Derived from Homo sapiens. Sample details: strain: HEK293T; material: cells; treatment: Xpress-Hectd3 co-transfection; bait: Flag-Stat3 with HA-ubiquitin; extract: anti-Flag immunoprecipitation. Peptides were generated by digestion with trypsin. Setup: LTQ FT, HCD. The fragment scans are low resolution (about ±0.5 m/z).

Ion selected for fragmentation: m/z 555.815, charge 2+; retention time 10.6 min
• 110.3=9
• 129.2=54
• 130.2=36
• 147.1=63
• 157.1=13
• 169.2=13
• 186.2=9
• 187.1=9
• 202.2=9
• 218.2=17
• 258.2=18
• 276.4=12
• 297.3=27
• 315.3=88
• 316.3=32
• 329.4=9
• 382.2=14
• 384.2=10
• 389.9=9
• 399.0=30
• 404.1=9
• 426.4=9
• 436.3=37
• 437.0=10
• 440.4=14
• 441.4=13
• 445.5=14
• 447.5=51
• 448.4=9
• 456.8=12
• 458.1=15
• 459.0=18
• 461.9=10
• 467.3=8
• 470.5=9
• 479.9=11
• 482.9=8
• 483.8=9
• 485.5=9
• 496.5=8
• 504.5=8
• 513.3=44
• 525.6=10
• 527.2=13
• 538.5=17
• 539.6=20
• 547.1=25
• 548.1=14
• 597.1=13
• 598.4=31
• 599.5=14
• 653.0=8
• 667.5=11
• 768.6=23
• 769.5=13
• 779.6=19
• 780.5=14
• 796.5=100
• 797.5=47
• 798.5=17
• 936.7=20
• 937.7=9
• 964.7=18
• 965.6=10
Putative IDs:
1. RKVEPGEPAK, probability 0.99
Chemical formula: C48H83N15O15
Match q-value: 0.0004
Protein match: UPF0690 protein C1orf52 (C1orf52, Q8N6N3)
Measured neutral mass: 1109.615 Da
Stretches of unproven order: R1-V3, P5-G6
Interpreted peaks:
129.2,a1
147.1,y1
218.2,y2
297.3,y3-H2O
315.3,y3
384.2,b3
399.0,b7 2+
426.4,y4-H2O
447.5,b8 2+
513.3,b4
547.1,p-H2O 2+
598.4,y6
599.5,y6 isotope
667.5,b6
796.5,b7
797.5,b7 isotope
964.7,b9
965.6,b9 isotope